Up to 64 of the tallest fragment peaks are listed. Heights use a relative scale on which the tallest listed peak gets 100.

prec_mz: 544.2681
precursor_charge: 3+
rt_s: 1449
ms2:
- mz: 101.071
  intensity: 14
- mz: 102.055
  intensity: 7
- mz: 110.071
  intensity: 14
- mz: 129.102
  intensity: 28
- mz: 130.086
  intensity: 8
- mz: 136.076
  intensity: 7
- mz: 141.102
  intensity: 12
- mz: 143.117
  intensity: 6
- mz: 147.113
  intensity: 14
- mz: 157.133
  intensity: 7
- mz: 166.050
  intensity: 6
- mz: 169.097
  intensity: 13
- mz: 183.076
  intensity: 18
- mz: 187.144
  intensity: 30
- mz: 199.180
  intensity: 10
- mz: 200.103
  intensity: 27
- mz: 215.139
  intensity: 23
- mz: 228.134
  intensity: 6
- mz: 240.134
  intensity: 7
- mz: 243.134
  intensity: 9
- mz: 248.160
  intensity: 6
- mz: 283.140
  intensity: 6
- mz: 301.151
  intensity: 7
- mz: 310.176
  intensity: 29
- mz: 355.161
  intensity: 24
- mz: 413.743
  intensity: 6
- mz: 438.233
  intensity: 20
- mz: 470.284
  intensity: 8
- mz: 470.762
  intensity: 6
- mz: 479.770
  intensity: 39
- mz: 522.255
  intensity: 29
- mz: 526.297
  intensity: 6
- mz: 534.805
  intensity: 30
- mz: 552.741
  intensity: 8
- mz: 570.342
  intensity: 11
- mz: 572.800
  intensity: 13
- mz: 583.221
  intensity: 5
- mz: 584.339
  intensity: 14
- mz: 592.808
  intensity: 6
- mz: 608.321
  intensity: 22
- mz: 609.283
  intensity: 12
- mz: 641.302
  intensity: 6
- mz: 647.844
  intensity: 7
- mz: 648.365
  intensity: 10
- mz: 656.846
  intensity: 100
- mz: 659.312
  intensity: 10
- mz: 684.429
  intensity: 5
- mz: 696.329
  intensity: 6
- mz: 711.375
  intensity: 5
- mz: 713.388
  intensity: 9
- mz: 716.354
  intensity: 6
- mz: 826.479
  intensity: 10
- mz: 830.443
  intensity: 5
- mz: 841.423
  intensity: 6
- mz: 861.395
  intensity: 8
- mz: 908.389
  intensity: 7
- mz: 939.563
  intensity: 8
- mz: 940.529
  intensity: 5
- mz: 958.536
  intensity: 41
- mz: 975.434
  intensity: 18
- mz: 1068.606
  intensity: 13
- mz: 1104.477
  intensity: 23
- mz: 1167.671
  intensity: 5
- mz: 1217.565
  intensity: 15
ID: AQTIIENCVHPDYK (confidence 99%)
Modifications: none | Formula: C71H111N19O23S | Theoretical neutral mass: 1629.7821 Da | Precursor error: +0.2 ppm | Share of listed intensity explained: 35% | Bonds covered: 10 of 13 | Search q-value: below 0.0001
Peak labels: 101.071 is Imm-Q | 102.055 is Imm-E | 110.071 is Imm-H | 129.102 is y1-H2O | 130.086 is y1-NH3 | 136.076 is Imm-Y | 147.113 is y1 | 183.076 is b2-NH3 | 200.103 is b2 | 283.140 is b3-H2O | 301.151 is b3 | 310.176 is y2 | 522.255 is y4 | 552.741 is y9++ | 609.283 is y10++ | 641.302 is y5-H2O | 659.312 is y5 | 716.354 is y12++ | 861.395 is y7 | 975.434 is y8 | 1104.477 is y9 | 1217.565 is y10

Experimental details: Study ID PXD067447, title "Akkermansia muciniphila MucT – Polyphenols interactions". The sample was taken from Akkermansia muciniphila ATCC BAA-835. Sample details: strain: MucT (ATCC BAA-835); material: cells; medium: basal medium; treatment: vehicle control; time: 21 h. Protein cleavage by trypsin. How were the spectra acquired? On Orbitrap Exploris 480, using HCD.